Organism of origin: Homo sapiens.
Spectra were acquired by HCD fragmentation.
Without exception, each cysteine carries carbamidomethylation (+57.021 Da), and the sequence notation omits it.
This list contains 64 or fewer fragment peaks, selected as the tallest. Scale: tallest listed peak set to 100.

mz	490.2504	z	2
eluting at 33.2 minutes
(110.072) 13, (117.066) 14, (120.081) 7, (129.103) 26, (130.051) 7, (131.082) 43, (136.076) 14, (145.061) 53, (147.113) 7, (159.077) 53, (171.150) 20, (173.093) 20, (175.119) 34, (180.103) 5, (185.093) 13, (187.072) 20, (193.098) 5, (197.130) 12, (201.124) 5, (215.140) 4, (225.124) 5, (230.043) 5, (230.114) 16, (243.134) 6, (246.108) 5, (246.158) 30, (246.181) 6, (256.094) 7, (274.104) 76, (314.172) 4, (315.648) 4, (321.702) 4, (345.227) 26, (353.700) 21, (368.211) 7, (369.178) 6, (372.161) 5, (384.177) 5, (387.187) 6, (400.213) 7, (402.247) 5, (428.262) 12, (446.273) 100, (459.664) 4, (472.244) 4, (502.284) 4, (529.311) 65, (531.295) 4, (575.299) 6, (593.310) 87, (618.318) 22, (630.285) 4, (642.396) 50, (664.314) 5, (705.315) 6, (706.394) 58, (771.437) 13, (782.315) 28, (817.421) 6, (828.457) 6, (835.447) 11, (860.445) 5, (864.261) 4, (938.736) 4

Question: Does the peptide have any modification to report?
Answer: Yes. Present: oxidation on M5.

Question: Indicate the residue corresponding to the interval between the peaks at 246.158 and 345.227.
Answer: The spacing comes out at 99.069. That corresponds to valine (V), residue mass 99.068.

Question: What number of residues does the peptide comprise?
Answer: The peptide is 9 residues long.

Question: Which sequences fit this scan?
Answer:
1) SGELM[+15.9949]TVAR (confidence 0.99)

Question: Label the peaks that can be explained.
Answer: a_2 117.066, b_2 145.061, internal-GE-CO 159.077, y_1 175.119, internal-GE 187.072, internal-TV 201.124, internal-EL-CO 215.140, internal-EL-H2O 225.124, internal-EL 243.134, a_3 246.108, y_2 246.158, b_3-H2O 256.094, b_3 274.104, y_6-CH4SO^2 321.702, y_3 345.227, y_6^2 353.700, b_4-H2O 369.178, b_4 387.187, y_4-H2O 428.262, y_4 446.273, y_5-CH4SO 529.311, y_5-H2O 575.299, y_5 593.310, y_6-CH4SO 642.396, y_6 706.394, y_7-CH4SO 771.437, y_7-H2O 817.421, y_8-CH4SO 828.457

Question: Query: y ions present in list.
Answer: y1, y2, y3, y4, y5 and y6.

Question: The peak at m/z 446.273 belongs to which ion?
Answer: The peak at m/z 446.273 is assigned to y_4, which represents the last 4 residues (TVAR), charge 1+.

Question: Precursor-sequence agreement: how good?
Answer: Error in ppm: +5.9 (calculated m/z 490.2475).

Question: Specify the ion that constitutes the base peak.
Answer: The identity of the m/z 446.273 peak is y_4: the last 4 residues (TVAR), charge 1+.